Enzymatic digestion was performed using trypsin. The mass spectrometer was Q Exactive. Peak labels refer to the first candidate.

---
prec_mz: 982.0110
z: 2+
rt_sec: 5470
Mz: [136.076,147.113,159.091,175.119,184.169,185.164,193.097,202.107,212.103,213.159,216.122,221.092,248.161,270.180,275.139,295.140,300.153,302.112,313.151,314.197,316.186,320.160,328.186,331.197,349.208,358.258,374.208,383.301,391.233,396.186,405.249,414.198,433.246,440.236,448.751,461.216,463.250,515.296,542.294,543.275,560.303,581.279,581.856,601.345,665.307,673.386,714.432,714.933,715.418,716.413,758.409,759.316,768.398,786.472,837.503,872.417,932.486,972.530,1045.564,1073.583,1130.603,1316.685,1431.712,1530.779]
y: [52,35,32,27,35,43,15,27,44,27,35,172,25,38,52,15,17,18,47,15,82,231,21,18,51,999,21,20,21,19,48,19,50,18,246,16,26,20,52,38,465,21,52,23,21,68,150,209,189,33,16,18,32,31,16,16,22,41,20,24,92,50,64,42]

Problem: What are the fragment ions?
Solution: [(147.113, "y1"), (248.161, "y2"), (349.208, "y3"), (463.250, "y4"), (560.303, "y5"), (673.386, "y6"), (786.472, "y7"), (972.530, "y9"), (1073.583, "y10"), (1130.603, "y11"), (1316.685, "y12"), (1431.712, "y13"), (1530.779, "y14"), (221.092, "b2"), (320.160, "b3"), (433.246, "b4"), (331.197, "y3-H2O"), (542.294, "y5-H2O"), (543.275, "y5-NH3"), (193.097, "a2"), (405.249, "a4"), (270.180, "GVI internal"), (295.140, "PNT-H2O internal"), (300.153, "GEL internal"), (313.151, "PNT internal"), (328.186, "IVD internal"), (414.198, "PNTT internal"), (136.076, "imm(Y)"), (159.091, "imm(W)")]

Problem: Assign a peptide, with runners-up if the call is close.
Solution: YGVIVDWGTGELLPNTTK (99%)

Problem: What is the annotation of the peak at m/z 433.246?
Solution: What appears at m/z 433.246 is b4, namely the first 4 residues (YGVI), charge 1+.

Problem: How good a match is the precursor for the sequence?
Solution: Calculated m/z 982.0122 implies an error of -1.2 ppm.

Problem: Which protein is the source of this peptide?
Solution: N-methylhydantoinase (MSMEI_3878, I7GB01), residues 624 to 641.

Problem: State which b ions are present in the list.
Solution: b2, b3 and b4.